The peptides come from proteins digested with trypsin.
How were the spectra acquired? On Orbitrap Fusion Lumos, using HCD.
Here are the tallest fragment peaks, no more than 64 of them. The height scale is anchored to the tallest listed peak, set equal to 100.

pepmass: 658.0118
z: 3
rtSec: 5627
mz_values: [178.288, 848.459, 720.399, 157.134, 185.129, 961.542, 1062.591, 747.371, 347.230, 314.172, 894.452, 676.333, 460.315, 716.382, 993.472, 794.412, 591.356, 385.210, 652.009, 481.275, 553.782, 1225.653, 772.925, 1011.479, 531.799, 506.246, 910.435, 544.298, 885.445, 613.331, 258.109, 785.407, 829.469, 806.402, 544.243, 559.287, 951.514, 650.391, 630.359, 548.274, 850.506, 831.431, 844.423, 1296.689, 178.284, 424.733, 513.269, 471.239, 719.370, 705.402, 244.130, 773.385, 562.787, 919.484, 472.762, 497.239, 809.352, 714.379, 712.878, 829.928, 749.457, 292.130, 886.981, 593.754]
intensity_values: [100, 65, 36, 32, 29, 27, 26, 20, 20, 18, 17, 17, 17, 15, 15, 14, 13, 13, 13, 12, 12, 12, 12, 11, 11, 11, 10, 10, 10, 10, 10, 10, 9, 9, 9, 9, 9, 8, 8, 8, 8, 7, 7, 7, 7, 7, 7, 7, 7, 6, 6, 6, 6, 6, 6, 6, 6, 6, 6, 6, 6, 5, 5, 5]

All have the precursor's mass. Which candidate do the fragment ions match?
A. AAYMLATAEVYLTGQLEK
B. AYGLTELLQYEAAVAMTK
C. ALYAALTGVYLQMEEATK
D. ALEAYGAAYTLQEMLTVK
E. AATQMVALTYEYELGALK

Result: D, ALEAYGAAYTLQEMLTVK.

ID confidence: confident
Fragment annotation: a2 at 157.134; b2 at 185.129; int(QE) at 258.109; int(AYG) at 292.130; b3 at 314.172; y3 at 347.230; b4 at 385.210; y7(2+) at 424.733; y4 at 460.315; y8-NH3(2+) at 472.762; y8(2+) at 481.275; y9(2+) at 531.799; b5 at 548.274; y5 at 591.356; y10(2+) at 613.331; precursor-H2O(3+) at 652.009; b7 at 676.333; y13(2+) at 712.878; a8 at 719.370; y6 at 720.399; b8 at 747.371; y14-H2O(2+) at 785.407; y14(2+) at 794.412; y15(2+) at 829.928; y7-NH3 at 831.431; y7 at 848.459; y16-H2O(2+) at 885.445; y16(2+) at 894.452; b9 at 910.435; y8 at 961.542; b10-H2O at 993.472; b10 at 1011.479; y9 at 1062.591; y10 at 1225.653; y11 at 1296.689